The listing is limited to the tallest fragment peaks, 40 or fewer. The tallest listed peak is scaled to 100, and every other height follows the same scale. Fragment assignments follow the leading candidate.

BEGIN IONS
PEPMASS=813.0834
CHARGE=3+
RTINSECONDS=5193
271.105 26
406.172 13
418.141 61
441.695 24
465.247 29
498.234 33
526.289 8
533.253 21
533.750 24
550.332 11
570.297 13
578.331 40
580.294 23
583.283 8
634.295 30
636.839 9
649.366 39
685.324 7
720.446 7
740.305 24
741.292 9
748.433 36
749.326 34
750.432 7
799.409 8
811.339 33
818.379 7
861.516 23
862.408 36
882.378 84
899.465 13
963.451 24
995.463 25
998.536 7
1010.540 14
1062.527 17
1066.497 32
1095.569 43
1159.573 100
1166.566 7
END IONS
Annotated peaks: [(533.253, "y4+"), (634.295, "y5+"), (749.326, "y6+"), (862.408, "y7+"), (963.451, "y8+"), (1062.527, "y9+"), (1159.573, "y10+"), (580.294, "y10++"), (636.839, "y11++"), (1010.540, "y20++"), (418.141, "b4+"), (740.305, "b8+"), (811.339, "b9+"), (882.378, "b10+"), (995.463, "b11+"), (1066.497, "b12+"), (570.297, "y5-CH4SO+"), (685.324, "y6-CH4SO+"), (899.465, "y8-CH4SO+"), (1095.569, "y22-H2O++"), (465.247, "int PPGAAA"), (526.289, "int PVTLD")]
Candidate: [Formyl]-NSGMPPGAAAIAVLPVTLDTPM[Oxidation]NR
Probability: 0.45
Competing matches: NS[Formyl]GMPPGAAAIAVLPVTLDTPM[Oxidation]NR (0.20); [Formyl]-NSGMPPGAAAIAVLPVTLDTP[Oxidation]MNR (0.05); other (0.30)
Positional isomers that this scan does not fully resolve.

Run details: Sample species: Homo sapiens. Recorded for this sample: material: cerebral cortex; clinical group: chronic traumatic encephalopathy; extract: sarkosyl-insoluble fraction. Digested with trypsin. The spectra were recorded on timsTOF Pro.